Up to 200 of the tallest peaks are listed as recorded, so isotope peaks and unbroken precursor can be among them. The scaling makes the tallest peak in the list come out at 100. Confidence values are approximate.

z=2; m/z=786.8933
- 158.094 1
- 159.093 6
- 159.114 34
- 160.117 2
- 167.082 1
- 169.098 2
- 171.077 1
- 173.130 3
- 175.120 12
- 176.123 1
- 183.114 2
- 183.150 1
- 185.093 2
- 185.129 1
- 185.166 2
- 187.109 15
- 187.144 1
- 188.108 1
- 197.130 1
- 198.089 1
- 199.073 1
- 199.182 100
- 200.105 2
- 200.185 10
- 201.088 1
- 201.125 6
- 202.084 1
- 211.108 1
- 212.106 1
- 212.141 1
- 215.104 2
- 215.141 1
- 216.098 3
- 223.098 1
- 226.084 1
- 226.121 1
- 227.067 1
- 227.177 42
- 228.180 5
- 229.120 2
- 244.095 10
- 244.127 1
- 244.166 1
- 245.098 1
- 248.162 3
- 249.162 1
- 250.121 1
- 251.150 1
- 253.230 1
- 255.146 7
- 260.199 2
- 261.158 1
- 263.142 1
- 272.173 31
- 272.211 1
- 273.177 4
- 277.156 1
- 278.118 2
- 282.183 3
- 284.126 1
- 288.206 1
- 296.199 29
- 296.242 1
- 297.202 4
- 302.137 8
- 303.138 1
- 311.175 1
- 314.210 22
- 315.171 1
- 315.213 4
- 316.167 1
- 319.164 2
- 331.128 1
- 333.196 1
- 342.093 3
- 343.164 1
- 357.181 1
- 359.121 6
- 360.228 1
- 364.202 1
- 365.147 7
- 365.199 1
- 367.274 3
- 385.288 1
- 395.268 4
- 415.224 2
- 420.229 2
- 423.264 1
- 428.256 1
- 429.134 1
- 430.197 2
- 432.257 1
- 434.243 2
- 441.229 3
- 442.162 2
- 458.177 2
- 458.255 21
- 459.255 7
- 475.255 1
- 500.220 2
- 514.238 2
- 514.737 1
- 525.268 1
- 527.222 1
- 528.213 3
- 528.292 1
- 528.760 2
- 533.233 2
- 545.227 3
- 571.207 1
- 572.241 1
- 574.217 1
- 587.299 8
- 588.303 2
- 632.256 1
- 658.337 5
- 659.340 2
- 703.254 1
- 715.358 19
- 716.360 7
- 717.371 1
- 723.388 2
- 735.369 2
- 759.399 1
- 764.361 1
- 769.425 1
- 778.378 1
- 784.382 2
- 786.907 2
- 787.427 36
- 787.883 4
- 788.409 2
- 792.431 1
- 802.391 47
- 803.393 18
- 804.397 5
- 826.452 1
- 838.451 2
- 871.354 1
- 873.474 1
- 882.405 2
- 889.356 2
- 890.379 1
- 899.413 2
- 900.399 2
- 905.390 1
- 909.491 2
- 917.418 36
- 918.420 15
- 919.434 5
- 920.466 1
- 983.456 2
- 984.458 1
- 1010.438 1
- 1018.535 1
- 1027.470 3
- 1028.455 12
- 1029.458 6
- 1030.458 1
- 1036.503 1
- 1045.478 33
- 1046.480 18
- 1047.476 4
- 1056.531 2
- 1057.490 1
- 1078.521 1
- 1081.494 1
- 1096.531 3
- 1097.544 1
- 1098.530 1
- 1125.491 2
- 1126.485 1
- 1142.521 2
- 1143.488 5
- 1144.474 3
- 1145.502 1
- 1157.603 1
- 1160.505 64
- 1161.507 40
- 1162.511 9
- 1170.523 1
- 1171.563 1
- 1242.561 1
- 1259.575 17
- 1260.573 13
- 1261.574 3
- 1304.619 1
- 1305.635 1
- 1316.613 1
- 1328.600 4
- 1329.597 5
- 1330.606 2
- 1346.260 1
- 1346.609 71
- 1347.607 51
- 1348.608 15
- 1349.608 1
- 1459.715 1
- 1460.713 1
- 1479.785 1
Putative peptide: LISVDQDSGAEWPR
Confidence: confident
Mods: none
Chemical formula: C68H105N19O24
Bond coverage: 12 of 13
Neutral mass: 1571.772 Da
Order taken from the database: none
Assignments: 199.182: a2, 1346.609: y12, 1160.505: y10, 1347.607: y12 isotope, 802.391: y7, 227.177: b2, 1161.507: y10 isotope, 917.418: y8, 159.114: internal-SV-28, 1045.478: y9, 272.173: y2, 296.199: b3-18, 314.210: b3, 458.255: y3, 715.358: y6, 803.393: y7 isotope, 1046.480: y9 isotope, 1259.575: y11, 187.109: internal-SV, 1348.608: y12 2nd isotope, 918.420: y8 isotope, 1260.573: y11 isotope, 1028.455: y9-17, 175.120: y1, 200.185: a2 isotope, 244.095: internal-DQ, 1162.511: y10 2nd isotope, 587.299: y4, 302.137: internal-SVD, 255.146: y2-17, 716.360: y6 isotope, 459.255: y3 isotope, 1029.458: y9-17 isotope, 201.125: internal-IS, 159.093: Imm-W, 359.121: internal-DQD, 1143.488: y10-17, 658.337: y5, 228.180: b2 isotope, 1329.597: y12-18 isotope, 804.397: y7 2nd isotope, 395.268: b4-18, 1328.600: y12-18, 273.177: y2 isotope, 1047.476: y9 2nd isotope, 315.213: b3 isotope, 297.202: b3-18 isotope, 441.229: y3-17, 216.098: internal-SGA, 1261.574: y11 2nd isotope, 1027.470: y9-18, 173.130: internal-IS-28, 160.117: internal-SV-28 isotope, 1330.606: y12-18 2nd isotope, 588.303: y4 isotope, 514.238: y9-18^2+, 415.224: internal-ISVD, 183.114: internal-IS-18, 899.413: y8-18, 430.197: internal-SVDQ, 659.340: y5 isotope, 215.104: internal-VD, 784.382: y7-18, 169.098: internal-SV-18, 900.399: y8-17, 158.094: y1-17, 1030.458: y9-17 2nd isotope, 303.138: internal-SVD isotope, 1349.608: y12 3rd isotope, 514.737: y9-18^2+ isotope, 284.126: internal-SVD-18, 572.241: y10-17^2+, 778.378: parent-17^2+, 176.123: y1 isotope, 343.164: internal-VDQ, 201.088: internal-AE, 331.128: internal-QDS, 245.098: internal-DQ isotope, 198.089: internal-SGA-18

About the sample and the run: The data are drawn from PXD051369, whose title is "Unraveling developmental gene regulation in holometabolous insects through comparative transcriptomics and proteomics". Taxonomy: Bombyx mori. Sample conditions: material: whole animal; time: egg, freshly laid (white); stage: egg. Protease used: trypsin. The measurements used Orbitrap Exploris 480 as the mass spectrometer and HCD for fragmentation.